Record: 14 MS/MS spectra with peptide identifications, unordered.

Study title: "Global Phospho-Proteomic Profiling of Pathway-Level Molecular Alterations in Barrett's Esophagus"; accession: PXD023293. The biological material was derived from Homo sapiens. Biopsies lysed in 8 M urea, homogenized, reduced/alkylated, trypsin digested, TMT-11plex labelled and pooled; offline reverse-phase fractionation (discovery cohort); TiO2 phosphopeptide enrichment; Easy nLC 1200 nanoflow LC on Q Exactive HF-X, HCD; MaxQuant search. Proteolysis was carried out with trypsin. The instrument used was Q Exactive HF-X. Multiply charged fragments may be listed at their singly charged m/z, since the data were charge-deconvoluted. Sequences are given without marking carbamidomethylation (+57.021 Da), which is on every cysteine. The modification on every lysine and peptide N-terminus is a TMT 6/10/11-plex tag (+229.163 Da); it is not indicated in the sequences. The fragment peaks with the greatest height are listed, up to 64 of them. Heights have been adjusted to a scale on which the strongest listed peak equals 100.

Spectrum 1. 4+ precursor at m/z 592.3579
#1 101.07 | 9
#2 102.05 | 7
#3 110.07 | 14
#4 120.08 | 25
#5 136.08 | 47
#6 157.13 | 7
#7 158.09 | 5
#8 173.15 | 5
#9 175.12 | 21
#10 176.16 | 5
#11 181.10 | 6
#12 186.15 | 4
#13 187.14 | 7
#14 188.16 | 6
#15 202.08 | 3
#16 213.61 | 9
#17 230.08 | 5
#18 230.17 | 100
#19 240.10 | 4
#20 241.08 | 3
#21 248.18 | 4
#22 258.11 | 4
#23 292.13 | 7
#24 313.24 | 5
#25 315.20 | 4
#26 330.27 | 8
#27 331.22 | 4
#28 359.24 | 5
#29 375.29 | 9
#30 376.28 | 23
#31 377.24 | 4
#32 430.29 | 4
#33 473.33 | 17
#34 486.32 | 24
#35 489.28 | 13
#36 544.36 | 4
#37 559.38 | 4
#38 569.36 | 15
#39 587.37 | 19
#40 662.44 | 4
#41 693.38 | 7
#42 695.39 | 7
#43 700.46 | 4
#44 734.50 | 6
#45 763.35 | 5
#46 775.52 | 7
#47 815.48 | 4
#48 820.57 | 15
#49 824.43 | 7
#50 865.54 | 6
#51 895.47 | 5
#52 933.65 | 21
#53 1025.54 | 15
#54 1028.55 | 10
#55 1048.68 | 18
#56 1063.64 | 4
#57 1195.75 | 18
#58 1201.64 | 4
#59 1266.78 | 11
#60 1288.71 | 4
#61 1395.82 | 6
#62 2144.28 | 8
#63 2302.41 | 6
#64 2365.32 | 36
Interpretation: FKMPEM(ox)NIKAPK (85%)
Ions assigned: 102.05 imm(E) | 120.08 imm(F) | 230.17 whole tag | 359.24 b2-NH3++ | 376.28 y1 | 377.24 b1 | 473.33 y2 | 544.36 y3 | 734.50 b2 | 865.54 b3 | 1288.71 b7-CH4SO

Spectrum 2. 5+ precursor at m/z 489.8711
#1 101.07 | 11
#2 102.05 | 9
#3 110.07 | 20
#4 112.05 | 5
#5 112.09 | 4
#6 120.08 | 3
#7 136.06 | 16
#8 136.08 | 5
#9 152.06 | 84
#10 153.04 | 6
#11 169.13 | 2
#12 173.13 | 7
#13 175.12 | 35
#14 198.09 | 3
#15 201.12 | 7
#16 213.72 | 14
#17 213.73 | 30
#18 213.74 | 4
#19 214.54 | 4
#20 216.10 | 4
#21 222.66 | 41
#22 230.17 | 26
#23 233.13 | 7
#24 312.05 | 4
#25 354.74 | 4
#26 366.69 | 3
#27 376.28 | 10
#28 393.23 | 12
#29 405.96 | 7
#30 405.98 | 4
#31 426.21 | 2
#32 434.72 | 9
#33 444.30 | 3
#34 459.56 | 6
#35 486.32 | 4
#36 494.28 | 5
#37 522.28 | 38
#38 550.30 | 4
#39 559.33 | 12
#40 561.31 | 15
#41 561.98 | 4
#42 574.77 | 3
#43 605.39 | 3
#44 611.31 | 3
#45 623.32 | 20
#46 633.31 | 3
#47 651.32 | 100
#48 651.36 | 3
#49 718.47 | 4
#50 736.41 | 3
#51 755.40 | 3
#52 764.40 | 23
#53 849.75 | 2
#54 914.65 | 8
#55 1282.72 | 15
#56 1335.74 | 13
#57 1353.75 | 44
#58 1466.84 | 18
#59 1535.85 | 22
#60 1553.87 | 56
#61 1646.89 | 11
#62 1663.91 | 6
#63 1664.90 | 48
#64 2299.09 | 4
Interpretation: YEELQSLAGKHGDDLRR (99%)
Ions assigned: 101.07 imm(Q) | 102.05 imm(E) | 110.07 imm(H) | 112.09 imm(R-NH3) | 136.08 imm(Y) | 173.13 internal-SL-CO | 175.12 y1 | 198.09 internal-QS-H2O | 201.12 internal-SL | 216.10 internal-QS | 222.66 y3++ | 230.17 whole tag | 393.23 b1 | 426.21 y7-NH3++ | 434.72 y7++ | 444.30 y3 | 486.32 internal-AGK | 494.28 a2 | 522.28 b2 | 559.33 y4 | 561.31 y13+++ | 623.32 a3 | 633.31 b3-H2O | 651.32 b3 | 736.41 a4 | 764.40 b4 | 1282.72 y9 | 1335.74 y10-H2O | 1353.75 y10 | 1466.84 y11 | 1535.85 y12-H2O | 1553.87 y12 | 1663.91 y13-H2O | 1664.90 y13-NH3

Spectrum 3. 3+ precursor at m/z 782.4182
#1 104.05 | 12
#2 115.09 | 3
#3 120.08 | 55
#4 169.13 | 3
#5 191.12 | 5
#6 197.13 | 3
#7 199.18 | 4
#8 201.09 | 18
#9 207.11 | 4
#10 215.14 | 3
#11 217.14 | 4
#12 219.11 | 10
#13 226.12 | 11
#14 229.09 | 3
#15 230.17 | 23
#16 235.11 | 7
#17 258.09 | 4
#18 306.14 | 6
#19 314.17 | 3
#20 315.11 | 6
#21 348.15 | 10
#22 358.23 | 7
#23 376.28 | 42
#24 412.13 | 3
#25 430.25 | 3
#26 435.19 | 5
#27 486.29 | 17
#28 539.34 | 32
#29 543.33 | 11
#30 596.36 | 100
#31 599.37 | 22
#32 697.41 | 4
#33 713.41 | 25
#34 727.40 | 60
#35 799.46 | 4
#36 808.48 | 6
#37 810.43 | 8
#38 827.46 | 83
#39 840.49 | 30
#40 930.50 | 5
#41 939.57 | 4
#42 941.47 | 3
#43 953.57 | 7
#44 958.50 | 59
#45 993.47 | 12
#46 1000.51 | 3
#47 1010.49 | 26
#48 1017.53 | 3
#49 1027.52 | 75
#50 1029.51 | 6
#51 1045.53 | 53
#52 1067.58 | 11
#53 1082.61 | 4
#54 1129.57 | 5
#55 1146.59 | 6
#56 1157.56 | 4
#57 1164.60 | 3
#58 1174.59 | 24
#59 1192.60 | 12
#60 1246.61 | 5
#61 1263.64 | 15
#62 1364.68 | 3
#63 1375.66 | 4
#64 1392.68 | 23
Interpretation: QQLNNMSFAEIIMGYK (99%)
Ions assigned: 104.05 imm(M) | 120.08 imm(F) | 191.12 internal-FA-CO | 201.09 internal-AE | 207.11 internal-SF-CO | 219.11 internal-FA | 229.09 internal-NN | 230.17 whole tag | 235.11 internal-SF | 306.14 internal-SFA | 314.17 internal-AEI | 348.15 internal-FAE | 358.23 b1 | 376.28 y1 | 435.19 internal-SFAE | 486.29 b2 | 539.34 y2 | 596.36 y3 | 599.37 b3 | 713.41 b4 | 727.40 y4 | 799.46 a5 | 810.43 b5-NH3 | 827.46 b5 | 840.49 y5 | 930.50 a6 | 941.47 b6-NH3 | 953.57 y6 | 958.50 b6 | 1017.53 a7 | 1027.52 b7-H2O | 1045.53 b7 | 1082.61 y7 | 1164.60 a8 | 1174.59 b8-H2O | 1192.60 b8 | 1246.61 b9-NH3 | 1263.64 b9 | 1364.68 a10 | 1375.66 b10-NH3 | 1392.68 b10

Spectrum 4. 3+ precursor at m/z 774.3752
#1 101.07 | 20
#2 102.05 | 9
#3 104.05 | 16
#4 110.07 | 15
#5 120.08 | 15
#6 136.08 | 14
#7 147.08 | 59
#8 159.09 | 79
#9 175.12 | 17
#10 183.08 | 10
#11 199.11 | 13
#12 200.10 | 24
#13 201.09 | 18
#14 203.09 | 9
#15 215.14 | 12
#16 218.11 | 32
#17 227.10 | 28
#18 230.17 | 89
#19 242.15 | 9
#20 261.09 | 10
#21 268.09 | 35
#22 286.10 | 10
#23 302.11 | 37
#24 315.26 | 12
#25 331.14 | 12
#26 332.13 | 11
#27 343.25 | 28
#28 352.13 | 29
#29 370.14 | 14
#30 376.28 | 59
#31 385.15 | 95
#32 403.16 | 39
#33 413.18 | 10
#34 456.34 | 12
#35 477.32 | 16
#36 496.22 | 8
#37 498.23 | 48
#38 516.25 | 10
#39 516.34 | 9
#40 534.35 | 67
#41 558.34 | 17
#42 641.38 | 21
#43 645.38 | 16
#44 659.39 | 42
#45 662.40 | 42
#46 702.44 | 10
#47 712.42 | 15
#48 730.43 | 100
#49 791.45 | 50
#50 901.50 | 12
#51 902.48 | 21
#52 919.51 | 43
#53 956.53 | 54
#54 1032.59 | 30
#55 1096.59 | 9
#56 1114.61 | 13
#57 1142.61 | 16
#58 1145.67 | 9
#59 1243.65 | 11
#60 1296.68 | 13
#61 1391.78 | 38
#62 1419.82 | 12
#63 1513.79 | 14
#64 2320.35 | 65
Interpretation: ISQTAPEWTAQAMEAQMAQ (99%)
Ions assigned: 101.07 imm(Q) | 102.05 imm(E) | 104.05 imm(M) | 147.08 y1 | 159.09 imm(W) | 200.10 y2-H2O | 201.09 y2-NH3 | 218.11 y2 | 230.17 whole tag | 315.26 a1 | 331.14 y3-H2O | 332.13 y3-NH3 | 343.25 b1 | 413.18 internal-PEW | 558.34 b3 | 641.38 b4-H2O | 659.39 b4 | 702.44 a5 | 712.42 b5-H2O | 730.43 b5 | 956.53 b7 | 1114.61 a8 | 1142.61 b8 | 1243.65 b9 | 1296.68 b10-H2O | 1513.79 b12

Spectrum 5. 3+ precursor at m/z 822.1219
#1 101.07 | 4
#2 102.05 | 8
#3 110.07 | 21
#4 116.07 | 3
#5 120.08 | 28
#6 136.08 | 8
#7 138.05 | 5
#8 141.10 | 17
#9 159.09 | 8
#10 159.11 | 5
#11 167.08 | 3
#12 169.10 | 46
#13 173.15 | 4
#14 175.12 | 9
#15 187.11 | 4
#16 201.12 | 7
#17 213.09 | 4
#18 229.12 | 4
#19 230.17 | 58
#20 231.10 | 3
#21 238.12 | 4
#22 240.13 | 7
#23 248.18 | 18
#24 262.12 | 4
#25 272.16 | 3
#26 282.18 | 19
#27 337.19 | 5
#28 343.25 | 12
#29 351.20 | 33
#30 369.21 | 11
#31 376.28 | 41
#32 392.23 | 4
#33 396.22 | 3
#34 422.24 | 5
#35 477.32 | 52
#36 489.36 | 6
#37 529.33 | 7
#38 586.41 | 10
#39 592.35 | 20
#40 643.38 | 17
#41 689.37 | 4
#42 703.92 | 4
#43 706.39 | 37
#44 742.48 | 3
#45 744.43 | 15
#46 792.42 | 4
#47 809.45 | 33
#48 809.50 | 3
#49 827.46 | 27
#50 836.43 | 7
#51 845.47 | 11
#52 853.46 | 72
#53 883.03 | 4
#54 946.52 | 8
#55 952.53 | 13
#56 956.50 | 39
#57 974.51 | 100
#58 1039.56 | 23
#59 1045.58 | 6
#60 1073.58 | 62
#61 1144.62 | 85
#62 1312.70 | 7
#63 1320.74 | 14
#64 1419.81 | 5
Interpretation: LWNTTEVAPALSVFNDTK (99%)
Ions assigned: 102.05 imm(E) | 120.08 imm(F) | 141.10 internal-AP-CO | 159.09 imm(W) | 159.11 internal-SV-CO | 169.10 internal-AP | 187.11 internal-SV | 201.12 internal-LS | 213.09 internal-TE-H2O | 229.12 internal-EV | 230.17 whole tag | 231.10 internal-TE | 240.13 internal-APA | 262.12 internal-FN | 272.16 internal-ALS | 282.18 internal-PAL | 343.25 b1 | 369.21 internal-PALS | 376.28 y1 | 477.32 y2 | 529.33 b2 | 592.35 y3 | 643.38 b3 | 689.37 y4-NH3 | 706.39 y4 | 744.43 b4 | 827.46 b5-H2O | 836.43 y5-NH3 | 845.47 b5 | 853.46 y5 | 946.52 a6 | 952.53 y6 | 956.50 b6-H2O | 974.51 b6 | 1039.56 y7 | 1045.58 a7 | 1073.58 b7 | 1144.62 b8 | 1312.70 b10 | 1320.74 y10

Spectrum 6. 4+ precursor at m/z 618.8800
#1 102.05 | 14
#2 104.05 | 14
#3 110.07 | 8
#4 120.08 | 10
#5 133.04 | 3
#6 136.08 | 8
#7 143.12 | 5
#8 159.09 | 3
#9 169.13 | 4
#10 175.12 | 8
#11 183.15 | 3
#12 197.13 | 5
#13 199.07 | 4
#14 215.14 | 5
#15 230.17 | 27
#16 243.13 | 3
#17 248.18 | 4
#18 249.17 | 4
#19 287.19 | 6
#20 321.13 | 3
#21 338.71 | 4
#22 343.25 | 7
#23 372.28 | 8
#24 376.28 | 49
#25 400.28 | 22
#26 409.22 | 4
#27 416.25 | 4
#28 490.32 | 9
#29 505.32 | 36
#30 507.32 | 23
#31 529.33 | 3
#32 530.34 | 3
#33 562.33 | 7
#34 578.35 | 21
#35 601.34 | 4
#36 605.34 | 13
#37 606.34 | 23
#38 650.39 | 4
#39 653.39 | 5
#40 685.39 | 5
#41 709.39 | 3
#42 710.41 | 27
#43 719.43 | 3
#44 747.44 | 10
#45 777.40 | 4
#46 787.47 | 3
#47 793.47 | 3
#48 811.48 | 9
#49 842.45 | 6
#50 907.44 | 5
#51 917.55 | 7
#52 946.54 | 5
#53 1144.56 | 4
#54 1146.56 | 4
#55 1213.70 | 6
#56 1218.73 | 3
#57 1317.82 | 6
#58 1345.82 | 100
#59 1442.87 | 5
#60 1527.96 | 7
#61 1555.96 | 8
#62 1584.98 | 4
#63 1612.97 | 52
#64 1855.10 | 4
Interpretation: GIPPLSLRPANPLGIEIEK (99%)
Ions assigned: 102.05 imm(E) | 215.14 internal-IE-CO | 230.17 whole tag | 243.13 internal-IE | 287.19 b1 | 372.28 a2 | 376.28 y1 | 400.28 b2 | 505.32 y2 | 747.44 y4 | 917.55 y6 | 1317.82 a11 | 1345.82 b11 | 1442.87 b12 | 1527.96 a13 | 1555.96 b13 | 1584.98 a14 | 1612.97 b14 | 1855.10 b16

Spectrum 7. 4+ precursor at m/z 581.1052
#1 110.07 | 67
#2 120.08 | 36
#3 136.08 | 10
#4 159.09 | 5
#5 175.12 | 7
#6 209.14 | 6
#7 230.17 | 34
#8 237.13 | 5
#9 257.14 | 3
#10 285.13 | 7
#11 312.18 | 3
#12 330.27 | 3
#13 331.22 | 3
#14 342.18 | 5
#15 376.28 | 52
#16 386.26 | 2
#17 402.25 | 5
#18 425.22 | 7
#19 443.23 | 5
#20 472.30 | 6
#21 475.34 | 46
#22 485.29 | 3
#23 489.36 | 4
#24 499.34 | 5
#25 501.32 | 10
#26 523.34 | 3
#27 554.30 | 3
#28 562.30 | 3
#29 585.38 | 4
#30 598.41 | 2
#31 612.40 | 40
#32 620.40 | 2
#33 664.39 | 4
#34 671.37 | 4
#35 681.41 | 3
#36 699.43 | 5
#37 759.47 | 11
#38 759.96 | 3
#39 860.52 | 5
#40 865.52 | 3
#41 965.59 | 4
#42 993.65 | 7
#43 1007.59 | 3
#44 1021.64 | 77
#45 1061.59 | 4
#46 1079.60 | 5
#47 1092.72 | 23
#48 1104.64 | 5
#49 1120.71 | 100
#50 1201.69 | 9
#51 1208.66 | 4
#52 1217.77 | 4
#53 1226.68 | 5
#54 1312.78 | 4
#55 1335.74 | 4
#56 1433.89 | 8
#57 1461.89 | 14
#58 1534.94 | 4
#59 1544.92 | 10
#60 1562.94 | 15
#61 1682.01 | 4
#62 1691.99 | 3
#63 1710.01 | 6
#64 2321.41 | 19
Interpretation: TAVYKVPPFTFHVK (99%)
Ions assigned: 110.07 imm(H) | 120.08 imm(F) | 136.08 imm(Y) | 209.14 internal-HV-CO | 230.17 whole tag | 237.13 internal-HV | 257.14 internal-FH-CO | 285.13 internal-FH | 331.22 b1 | 342.18 internal-PPF | 376.28 y1 | 402.25 b2 | 443.23 internal-PPFT | 475.34 y2 | 501.32 b3 | 612.40 y3 | 620.40 internal-VYK | 664.39 b4 | 759.47 y4 | 860.52 y5 | 993.65 a5 | 1007.59 y6 | 1021.64 b5 | 1092.72 a6 | 1104.64 y7 | 1120.71 b6 | 1201.69 y8 | 1217.77 b7 | 1433.89 a9 | 1461.89 b9 | 1534.94 a10 | 1544.92 b10-H2O | 1562.94 b10 | 1682.01 a11 | 1691.99 b11-H2O | 1710.01 b11 | 2321.41 p

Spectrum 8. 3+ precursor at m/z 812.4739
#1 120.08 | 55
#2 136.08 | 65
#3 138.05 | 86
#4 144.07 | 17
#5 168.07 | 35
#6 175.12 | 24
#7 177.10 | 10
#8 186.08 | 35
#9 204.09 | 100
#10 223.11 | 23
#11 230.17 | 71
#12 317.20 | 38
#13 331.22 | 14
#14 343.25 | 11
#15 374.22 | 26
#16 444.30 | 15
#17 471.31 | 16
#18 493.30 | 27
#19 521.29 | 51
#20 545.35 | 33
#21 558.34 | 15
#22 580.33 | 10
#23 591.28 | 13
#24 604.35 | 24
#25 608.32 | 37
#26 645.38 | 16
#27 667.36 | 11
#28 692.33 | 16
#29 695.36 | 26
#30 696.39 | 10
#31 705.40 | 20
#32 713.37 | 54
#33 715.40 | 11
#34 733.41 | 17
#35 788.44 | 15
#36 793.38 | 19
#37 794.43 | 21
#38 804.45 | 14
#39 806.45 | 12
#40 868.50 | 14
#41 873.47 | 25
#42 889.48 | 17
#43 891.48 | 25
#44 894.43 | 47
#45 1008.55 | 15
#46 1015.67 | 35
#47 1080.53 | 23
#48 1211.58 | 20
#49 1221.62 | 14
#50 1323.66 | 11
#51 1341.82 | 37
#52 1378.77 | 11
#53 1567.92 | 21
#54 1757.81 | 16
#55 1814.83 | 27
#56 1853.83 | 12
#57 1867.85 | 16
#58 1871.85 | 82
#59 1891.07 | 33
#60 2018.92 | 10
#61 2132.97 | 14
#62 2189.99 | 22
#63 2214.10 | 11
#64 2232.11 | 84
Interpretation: TITPPEPEPTGAPQKGK (90%)
Ions assigned: 230.17 whole tag | 331.22 b1 | 444.30 b2 | 545.35 b3 | 868.50 b6 | 1015.67 y5 | 1341.82 y9 | 1567.92 y11 | 1891.07 y14

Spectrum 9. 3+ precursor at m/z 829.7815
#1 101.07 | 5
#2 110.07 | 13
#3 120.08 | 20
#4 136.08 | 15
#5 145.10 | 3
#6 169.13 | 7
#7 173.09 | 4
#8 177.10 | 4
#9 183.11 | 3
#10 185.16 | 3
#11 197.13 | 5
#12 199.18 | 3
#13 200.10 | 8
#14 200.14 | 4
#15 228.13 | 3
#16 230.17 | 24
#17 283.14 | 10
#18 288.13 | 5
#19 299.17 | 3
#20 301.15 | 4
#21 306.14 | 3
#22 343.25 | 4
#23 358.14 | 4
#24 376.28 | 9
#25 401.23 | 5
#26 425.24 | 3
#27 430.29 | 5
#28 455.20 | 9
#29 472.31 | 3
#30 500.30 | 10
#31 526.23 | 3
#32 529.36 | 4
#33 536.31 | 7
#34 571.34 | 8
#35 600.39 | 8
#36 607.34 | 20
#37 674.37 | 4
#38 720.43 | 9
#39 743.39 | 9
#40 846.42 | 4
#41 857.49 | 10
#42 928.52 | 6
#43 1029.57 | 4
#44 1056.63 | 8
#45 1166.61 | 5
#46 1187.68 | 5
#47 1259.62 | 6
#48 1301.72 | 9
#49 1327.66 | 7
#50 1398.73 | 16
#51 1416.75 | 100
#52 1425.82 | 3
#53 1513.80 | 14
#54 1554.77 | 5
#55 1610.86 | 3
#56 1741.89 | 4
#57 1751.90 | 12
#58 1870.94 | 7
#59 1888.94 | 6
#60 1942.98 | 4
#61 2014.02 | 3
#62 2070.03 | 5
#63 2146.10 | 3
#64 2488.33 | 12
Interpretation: LSVAPEMDIMDYCKK (90%)
Ions assigned: 136.08 imm(Y) | 230.17 whole tag | 343.25 b1 | 376.28 y1 | 430.29 b2 | 529.36 b3 | 600.39 b4 | 1056.63 y4

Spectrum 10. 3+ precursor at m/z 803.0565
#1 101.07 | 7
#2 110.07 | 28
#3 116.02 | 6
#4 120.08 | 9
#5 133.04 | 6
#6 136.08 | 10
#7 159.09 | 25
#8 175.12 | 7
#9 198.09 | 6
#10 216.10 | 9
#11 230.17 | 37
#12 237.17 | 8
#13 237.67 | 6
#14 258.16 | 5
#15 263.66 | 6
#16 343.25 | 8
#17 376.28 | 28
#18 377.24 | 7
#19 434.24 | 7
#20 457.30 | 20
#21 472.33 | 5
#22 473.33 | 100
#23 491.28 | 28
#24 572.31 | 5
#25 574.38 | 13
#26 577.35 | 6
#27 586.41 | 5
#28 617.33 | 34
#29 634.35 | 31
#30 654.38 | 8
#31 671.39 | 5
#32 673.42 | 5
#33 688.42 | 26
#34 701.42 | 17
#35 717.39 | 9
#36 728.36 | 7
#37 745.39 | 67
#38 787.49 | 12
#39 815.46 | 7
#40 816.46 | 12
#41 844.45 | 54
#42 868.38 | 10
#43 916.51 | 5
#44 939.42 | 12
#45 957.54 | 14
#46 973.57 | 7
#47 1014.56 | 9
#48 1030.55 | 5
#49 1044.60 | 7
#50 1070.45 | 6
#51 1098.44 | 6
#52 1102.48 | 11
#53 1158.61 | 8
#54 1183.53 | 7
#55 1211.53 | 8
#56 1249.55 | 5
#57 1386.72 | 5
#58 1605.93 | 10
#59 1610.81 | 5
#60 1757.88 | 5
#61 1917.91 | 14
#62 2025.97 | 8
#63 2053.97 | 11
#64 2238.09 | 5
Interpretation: FNPLNTNQFYASSMEGTTR (99%)
Ions assigned: 101.07 imm(Q) | 120.08 imm(F) | 136.08 imm(Y) | 175.12 y1 | 230.17 whole tag | 377.24 b1 | 434.24 y4 | 491.28 b2 | 673.42 a4 | 701.42 b4 | 815.46 b5 | 868.38 y8 | 916.51 b6 | 939.42 y9 | 1030.55 b7 | 1102.48 y10 | 1158.61 b8 | 1249.55 y11

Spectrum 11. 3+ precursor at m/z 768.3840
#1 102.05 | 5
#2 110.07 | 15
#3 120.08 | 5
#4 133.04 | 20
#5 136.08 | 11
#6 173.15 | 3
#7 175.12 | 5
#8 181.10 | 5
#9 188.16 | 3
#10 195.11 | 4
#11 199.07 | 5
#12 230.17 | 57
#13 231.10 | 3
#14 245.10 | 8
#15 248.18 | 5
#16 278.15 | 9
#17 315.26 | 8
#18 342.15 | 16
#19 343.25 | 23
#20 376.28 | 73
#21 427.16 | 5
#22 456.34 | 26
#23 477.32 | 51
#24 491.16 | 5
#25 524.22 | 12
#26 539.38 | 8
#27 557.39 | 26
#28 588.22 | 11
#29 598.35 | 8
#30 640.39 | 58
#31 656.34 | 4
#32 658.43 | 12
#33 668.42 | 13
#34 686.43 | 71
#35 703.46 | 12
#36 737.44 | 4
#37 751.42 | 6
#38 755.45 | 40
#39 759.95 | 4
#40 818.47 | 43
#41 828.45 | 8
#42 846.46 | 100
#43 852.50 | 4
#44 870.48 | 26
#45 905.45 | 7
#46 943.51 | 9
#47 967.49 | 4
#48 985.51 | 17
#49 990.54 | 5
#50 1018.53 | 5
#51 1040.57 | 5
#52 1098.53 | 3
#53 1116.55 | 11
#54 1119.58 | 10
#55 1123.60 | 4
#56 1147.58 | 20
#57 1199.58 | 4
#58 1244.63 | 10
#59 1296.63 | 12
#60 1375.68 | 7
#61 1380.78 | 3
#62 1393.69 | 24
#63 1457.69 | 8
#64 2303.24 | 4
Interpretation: LLTECPPM(ox)MDTEYTK (98%)
Ions assigned: 102.05 imm(E) | 133.04 imm(C(cam)) | 136.08 imm(Y) | 195.11 internal-PP | 230.17 whole tag | 231.10 internal-TE | 245.10 internal-PM(ox) | 315.26 a1 | 342.15 internal-PPM(ox) | 343.25 b1 | 376.28 y1 | 456.34 b2 | 477.32 y2 | 491.16 internal-PM(ox)MD | 539.38 b3-H2O | 557.39 b3 | 588.22 internal-PPM(ox)MD | 640.39 y3 | 658.43 a4 | 668.42 b4-H2O | 686.43 b4 | 751.42 y4-H2O | 818.47 a5 | 828.45 b5-H2O | 846.46 b5 | 870.48 y5 | 943.51 b6 | 967.49 y6-H2O | 985.51 y6 | 1040.57 b7 | 1098.53 y7-H2O | 1116.55 y7 | 1123.60 b8-CH4SO | 1199.58 y8-CH4SO | 1296.63 y9-CH4SO | 1393.69 y10-CH4SO | 1457.69 y10

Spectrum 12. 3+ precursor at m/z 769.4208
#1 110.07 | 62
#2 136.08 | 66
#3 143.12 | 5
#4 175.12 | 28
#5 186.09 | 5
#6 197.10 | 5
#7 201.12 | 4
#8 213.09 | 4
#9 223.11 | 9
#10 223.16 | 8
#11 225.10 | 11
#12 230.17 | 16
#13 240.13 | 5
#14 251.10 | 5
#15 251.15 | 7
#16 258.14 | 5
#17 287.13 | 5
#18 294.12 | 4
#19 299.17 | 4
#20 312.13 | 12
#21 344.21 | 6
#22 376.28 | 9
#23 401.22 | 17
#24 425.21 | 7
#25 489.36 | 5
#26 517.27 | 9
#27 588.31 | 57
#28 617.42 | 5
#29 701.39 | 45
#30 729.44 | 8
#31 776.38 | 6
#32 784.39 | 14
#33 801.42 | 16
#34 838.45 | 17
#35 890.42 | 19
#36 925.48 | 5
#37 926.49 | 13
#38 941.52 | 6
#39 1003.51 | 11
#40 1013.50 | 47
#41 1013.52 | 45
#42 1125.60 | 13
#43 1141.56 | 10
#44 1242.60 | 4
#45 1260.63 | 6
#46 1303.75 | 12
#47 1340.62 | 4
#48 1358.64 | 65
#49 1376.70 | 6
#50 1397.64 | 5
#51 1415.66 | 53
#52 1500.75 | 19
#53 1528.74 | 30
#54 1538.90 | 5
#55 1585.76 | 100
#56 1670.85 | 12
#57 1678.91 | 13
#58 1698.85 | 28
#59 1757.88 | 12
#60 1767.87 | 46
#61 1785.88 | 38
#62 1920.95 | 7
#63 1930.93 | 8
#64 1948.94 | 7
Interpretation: TVCGENLPPLTYDQLK (90%)
Ions assigned: 136.08 imm(Y) | 230.17 whole tag | 376.28 y1 | 489.36 y2 | 617.42 y3 | 776.38 b5 | 890.42 b6 | 1003.51 b7 | 1303.75 y9

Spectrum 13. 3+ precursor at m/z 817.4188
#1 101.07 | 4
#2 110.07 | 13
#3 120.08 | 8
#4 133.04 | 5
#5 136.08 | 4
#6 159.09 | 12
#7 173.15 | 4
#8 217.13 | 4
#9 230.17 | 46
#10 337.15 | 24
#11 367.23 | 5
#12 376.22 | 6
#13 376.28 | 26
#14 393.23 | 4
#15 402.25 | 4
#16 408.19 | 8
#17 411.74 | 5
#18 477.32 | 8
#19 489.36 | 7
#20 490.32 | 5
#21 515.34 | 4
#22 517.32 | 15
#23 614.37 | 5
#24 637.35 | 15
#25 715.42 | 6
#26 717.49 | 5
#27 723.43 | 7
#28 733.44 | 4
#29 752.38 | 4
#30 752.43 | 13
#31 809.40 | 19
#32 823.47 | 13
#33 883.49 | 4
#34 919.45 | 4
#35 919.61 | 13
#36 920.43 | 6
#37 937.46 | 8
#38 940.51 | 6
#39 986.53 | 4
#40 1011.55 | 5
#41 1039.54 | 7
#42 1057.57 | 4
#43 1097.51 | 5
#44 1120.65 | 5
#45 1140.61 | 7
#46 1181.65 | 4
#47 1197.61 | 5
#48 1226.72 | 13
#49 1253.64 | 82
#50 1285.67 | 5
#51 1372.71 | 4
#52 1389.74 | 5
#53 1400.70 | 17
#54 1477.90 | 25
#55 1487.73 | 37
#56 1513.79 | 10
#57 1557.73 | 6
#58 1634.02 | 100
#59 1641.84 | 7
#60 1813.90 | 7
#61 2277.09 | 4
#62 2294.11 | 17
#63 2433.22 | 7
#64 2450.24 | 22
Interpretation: YYRPTEVDFLQGDCTK (99%)
Ions assigned: 101.07 imm(Q) | 120.08 imm(F) | 133.04 imm(C(cam)) | 136.08 imm(Y) | 230.17 whole tag | 376.28 y1 | 393.23 b1 | 477.32 y2 | 637.35 y3 | 752.38 y4 | 809.40 y5 | 919.45 y6-H2O | 920.43 y6-NH3 | 937.46 y6 | 1011.55 a6 | 1039.54 b6 | 1197.61 y8 | 1253.64 b8 | 1372.71 a9 | 1400.70 b9 | 1513.79 b10 | 1641.84 b11 | 1813.90 b13 | 2450.24 p

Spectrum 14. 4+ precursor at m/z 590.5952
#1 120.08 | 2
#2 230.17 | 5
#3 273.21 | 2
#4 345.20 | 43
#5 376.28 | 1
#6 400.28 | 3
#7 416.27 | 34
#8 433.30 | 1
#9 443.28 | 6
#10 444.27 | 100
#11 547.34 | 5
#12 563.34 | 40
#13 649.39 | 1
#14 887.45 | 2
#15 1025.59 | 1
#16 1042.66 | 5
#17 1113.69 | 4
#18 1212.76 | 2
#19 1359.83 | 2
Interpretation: GLPCTELFVAPVGVASKR (90%)
Ions assigned: 120.08 imm(F) | 230.17 whole tag | 400.28 b2 | 887.45 b6 | 1042.66 y8 | 1113.69 y9 | 1212.76 y10 | 1359.83 y11